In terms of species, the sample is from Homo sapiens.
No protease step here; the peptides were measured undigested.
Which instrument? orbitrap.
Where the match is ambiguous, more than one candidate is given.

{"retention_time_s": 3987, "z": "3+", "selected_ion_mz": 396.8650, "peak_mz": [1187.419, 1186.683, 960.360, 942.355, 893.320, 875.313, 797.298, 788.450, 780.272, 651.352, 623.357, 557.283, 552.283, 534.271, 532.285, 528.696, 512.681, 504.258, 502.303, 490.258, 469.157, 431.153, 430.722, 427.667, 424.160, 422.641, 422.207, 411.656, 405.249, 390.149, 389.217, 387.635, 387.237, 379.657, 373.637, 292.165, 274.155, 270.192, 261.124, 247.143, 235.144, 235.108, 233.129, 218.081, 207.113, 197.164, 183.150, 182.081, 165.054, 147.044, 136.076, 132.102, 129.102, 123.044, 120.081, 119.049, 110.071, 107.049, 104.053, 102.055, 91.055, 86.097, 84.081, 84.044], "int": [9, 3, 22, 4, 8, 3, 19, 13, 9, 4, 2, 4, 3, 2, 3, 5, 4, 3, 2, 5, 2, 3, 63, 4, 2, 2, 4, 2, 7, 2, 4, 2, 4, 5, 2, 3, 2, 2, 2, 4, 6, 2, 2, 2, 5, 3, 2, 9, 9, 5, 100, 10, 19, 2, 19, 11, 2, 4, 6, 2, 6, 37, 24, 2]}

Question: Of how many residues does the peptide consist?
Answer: A total of 9 residues.

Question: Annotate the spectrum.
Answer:
ion	m/z
y1+	182.081
b2+	270.192
b4+	532.285
b7++	430.722
b8++	504.258
b7-NH3++	422.207
imm. L/I	86.097
imm. F	120.081
imm. Y	136.076

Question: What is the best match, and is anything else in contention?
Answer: RLFDRGDFY
Estimated confidence: 98%

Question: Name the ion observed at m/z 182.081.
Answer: That peak, m/z 182.081, is y1+: the last residue (Y), charge 1+.